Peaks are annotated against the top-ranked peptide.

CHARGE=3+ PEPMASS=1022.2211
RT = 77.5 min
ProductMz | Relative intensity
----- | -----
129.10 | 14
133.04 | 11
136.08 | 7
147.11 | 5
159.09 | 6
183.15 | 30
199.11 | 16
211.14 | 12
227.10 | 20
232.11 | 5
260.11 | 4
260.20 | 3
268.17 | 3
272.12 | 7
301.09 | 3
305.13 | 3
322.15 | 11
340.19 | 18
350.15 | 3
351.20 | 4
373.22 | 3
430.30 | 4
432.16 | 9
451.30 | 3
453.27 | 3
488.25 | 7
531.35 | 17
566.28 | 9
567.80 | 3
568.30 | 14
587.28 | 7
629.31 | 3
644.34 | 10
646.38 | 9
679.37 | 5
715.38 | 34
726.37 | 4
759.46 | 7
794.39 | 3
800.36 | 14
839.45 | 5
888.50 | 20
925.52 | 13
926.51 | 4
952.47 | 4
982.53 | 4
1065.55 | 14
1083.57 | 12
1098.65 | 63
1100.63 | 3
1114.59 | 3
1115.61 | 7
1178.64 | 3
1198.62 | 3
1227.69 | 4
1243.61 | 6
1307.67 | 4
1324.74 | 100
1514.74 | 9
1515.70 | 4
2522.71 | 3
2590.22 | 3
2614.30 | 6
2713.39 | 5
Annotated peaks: {"y1 +K": 147.11, "y2 +I": 260.20, "y4 +GI": 430.30, "y5 +T": 531.35, "y6 +D": 646.38, "y7 +L": 759.46, "y8 +E": 888.50, "y10 +PI": 1098.65, "y11 +E": 1227.69, "y12 +P": 1324.74, "b3 +KPF": 373.22, "b4 +N(+0.98)": 488.25, "b6 +GV": 644.34, "b7 +A": 715.38, "b9 +PI": 925.52, "b10 +G": 982.53, "b11 +T": 1083.57, "b12 +C(+57.02)": 1243.61, "b15 +VGD": 1514.74, "y1-H2O": 129.10, "internal PI-CO": 183.15, "internal PE-CO": 199.11, "internal PI": 211.14, "internal PE": 227.10, "internal C(+57.02)V-CO": 232.11, "internal C(+57.02)V": 260.11, "internal VAP": 268.17, "internal N(+0.98)GV": 272.12, "internal IPE": 340.19, "internal C(+57.02)VGD": 432.16, "internal LIPE": 453.27, "internal PEPIE": 566.28, "internal PIELD": 568.30, "internal PFN(+0.98)GVA": 587.28, "internal PEPIEL": 679.37, "Imm-C(cam)": 133.04}
Possible identities:
1) KPFN(+0.98)GVAPIGTC(+57.02)VGDLIPEPIELDTGIIK: 98%
Modifications: deamidation on N4 and carbamidomethylation on C12
Molecular formula: C139H226N32O43S
Precursor error: +6.9 ppm
Share of listed intensity explained: 79%
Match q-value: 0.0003
Source protein: Ion-translocating oxidoreductase complex subunit C (rnfC, A0A0B7GX01)
Position in protein: 304-332
Observed mass: 3063.641 Da

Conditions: Conditions of this sample: material: cell pellet. Proteolytic enzyme: trypsin. Acquisition was done on Q Exactive.